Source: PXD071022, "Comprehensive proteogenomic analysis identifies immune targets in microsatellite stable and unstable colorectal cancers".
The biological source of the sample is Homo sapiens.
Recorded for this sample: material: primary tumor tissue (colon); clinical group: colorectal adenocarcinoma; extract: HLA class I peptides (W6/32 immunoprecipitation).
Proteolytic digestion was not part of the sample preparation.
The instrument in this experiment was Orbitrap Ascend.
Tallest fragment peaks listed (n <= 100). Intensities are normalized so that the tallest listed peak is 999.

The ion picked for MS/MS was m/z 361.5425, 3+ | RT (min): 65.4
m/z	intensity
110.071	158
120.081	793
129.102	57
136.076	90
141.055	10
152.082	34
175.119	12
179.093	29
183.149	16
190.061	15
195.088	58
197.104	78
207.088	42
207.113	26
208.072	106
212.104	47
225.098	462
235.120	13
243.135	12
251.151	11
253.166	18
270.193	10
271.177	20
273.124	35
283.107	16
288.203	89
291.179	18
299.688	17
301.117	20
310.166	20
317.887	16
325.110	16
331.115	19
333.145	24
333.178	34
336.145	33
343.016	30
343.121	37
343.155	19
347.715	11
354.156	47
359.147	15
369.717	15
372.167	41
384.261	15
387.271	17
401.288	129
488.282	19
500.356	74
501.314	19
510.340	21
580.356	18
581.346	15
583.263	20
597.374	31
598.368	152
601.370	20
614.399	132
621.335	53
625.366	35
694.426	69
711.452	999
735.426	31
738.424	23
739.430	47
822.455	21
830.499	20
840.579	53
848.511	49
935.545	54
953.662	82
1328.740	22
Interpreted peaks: 288.20 y2 | 401.29 y3 | 500.36 y4 | 614.40 y5 | 711.45 y6 | 848.51 y7 | 935.55 y8 | 372.17 b3 | 583.26 b5 | 270.19 y2-18 | 271.18 y2-17 | 384.26 y3-17 | 597.37 y5-17 | 694.43 y6-17 | 347.72 y6-17^2 | 354.16 b3-18 | 207.11 a2 | 197.10 internal SH-28 | 207.09 internal SH-18 | 212.10 internal PN | 225.10 internal SH | 235.12 internal HP | 580.36 internal PNVIR | 110.07 imm(H) | 120.08 imm(F)
Best candidate: FSHPNVIRL
Match confidence: confident, 99%
Modifications: none
Monoisotopic mass: 1081.6033 Da
Precursor error: +2.2 ppm
Explained intensity: 70%
Backbone bonds with an ion: 7 of 8
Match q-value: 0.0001
Taxon: Homo sapiens
Neutral mass: 1081.606 Da